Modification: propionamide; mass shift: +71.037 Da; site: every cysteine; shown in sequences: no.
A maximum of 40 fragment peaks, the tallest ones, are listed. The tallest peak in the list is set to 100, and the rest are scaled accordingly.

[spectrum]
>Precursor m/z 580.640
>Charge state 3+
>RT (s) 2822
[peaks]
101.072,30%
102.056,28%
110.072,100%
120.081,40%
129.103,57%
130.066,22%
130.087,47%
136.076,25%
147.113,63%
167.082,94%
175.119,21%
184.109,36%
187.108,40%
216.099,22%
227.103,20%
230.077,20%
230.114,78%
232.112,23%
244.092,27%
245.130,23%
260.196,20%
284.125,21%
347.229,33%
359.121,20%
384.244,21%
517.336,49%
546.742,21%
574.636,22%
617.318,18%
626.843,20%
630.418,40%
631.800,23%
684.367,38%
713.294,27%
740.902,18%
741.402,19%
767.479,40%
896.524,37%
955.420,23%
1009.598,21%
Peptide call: QMLDNELEHLGISLK
How sure: very strong
Close rivals: n/a
Modifications: none | Intensity explained: 68% | Backbone bonds with an ion: 11 of 14 | Observed mass: 1738.898 Da
Fragment ions:
147.113 y1
260.196 y2
347.229 y3
517.336 y5
630.418 y6
767.479 y7
384.244 y7++
896.524 y8
1009.598 y9
626.843 y11++
684.367 y12++
740.902 y13++
129.103 y1-H2O
130.087 y1-NH3
713.294 b6-H2O
955.420 b8-H2O
546.742 b9-H2O++
631.800 b11-H2O++
101.072 a1
232.112 a2
574.636 parent-H2O+++
216.099 int NE-CO
230.077 int DN
244.092 int NE
359.121 int DNE
102.056 imm E
110.072 imm H
741.402 y13++ 13C

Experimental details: The digest was prepared with trypsin. Spectra from Q Exactive.